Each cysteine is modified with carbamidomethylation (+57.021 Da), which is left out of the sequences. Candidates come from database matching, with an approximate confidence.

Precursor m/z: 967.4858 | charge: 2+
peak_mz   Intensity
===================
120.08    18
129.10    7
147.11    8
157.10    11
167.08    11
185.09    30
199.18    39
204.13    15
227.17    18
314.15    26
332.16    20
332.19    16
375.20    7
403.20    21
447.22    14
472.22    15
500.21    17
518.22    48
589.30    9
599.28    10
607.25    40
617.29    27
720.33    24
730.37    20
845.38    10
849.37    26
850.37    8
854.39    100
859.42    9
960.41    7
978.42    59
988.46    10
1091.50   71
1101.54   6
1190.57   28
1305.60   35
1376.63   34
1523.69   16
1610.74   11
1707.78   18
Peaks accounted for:
120.08,imm(F)
129.10,y1-H2O
147.11,y1
157.10,int. PS-CO
167.08,int. PS-H2O
185.09,int. PS
199.18,a2
204.13,y2
227.17,b2
314.15,int. PSF-H2O
332.16,int. PSF
332.19,y3
403.20,int. PSFA
447.22,y4
518.22,int. PSFAD
607.25,y5
617.29,int. PSFADV
720.33,y6
845.38,y15-H2O^2
849.37,y7
854.39,y15^2
960.41,y8-H2O
978.42,y8
1091.50,y9
1190.57,y10
1305.60,y11
1376.63,y12
1523.69,y13
1610.74,y14
1707.78,y15
ID: LLPSFADVIEEICDQGK
Confidence: 99%
Alternatives: none found
Molecular formula: C85H136N20O29S; Calculated monoisotopic mass: 1932.9503 Da; Bond coverage: 15 of 16; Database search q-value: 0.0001

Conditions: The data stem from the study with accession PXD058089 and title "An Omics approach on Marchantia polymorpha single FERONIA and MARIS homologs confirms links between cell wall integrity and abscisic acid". The sample is from Marchantia polymorpha. Conditions of this sample: run type: fraction series; material: thallus with rhizoids; pooled conditions: Tak-1, Tak-2, Mpfer-1, Mpmri-1; extract: strong cation exchange fractionation; fraction: SCX fraction 7. Proteins were subjected to digestion with trypsin. Peptides were fragmented with HCD and the spectra were recorded on Q Exactive Plus.